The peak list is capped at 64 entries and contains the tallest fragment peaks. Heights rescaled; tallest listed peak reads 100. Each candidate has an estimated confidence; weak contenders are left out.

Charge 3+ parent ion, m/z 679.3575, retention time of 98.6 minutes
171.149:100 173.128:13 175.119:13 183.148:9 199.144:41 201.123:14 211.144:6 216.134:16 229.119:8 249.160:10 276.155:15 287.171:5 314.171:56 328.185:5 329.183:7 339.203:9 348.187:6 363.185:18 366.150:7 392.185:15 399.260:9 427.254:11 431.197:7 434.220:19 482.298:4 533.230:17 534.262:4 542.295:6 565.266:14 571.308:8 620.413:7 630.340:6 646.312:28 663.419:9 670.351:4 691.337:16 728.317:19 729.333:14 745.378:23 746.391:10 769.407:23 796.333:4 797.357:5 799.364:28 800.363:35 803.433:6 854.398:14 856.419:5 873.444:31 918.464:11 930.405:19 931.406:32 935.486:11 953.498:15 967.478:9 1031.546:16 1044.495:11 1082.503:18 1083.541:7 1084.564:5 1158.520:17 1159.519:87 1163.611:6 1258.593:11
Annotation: y7 873.44 | y5 646.31 | y6 745.38 | b7 769.41 | y4 533.23 | b9 953.50 | y1 175.12 | b9-18 935.49 | b3-18 339.20 | y9^2 542.30 | b11 1163.61 | y7-17 856.42
Suggested sequence: KLDPDSIPSPIQVIENDR (confidence 0.90)
Precursor error: -3.9 ppm; Intensity explained: 18%; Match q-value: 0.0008; Measured neutral mass: 2035.051 Da; Stretches of unproven order: K1-I7, P8-S9, P10-I11, E15-D17
Further peaks fit a co-eluting peptide: VVDLMAYMASKE (2+, m/z 678.82): b2 199.14 | y2 276.16 | b3 314.17 | y3 363.19 | b4 427.25 | y4 434.22 | y5 565.27 | y7 799.36 | y8 930.41 | y10 1158.52

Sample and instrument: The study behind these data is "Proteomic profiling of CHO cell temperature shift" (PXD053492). Sample: Cricetulus griseus. Conditions of this sample: strain: CHO-K1 (monoclonal antibody producing); material: cells; medium: SFM-II; treatment: temperature shift to 31 °C. The proteins were cleaved with trypsin. Setup: Orbitrap Eclipse, HCD.